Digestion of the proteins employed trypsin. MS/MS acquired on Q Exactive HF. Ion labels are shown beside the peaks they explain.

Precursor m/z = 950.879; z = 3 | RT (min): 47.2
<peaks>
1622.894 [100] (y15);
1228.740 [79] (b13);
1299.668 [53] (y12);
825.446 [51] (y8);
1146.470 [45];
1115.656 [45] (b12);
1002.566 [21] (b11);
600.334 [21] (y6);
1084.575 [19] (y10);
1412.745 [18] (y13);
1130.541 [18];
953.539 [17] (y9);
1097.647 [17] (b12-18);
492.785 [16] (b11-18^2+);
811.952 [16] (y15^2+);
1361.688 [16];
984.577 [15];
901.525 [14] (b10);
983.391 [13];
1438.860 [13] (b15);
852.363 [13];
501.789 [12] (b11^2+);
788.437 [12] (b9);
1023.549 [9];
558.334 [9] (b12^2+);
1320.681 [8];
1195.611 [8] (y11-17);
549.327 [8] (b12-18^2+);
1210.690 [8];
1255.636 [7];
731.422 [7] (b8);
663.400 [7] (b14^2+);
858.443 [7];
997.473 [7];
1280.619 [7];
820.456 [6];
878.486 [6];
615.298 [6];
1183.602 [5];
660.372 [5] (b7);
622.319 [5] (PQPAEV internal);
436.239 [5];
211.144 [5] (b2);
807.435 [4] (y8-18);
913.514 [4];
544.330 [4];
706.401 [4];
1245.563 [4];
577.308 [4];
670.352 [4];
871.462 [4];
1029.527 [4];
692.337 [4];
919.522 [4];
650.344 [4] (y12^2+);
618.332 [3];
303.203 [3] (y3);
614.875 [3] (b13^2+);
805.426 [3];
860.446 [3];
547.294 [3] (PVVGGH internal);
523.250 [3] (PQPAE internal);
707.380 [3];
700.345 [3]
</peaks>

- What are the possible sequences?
  IPVVGGHAGITILPLISQMKPQPAEVGK (confident)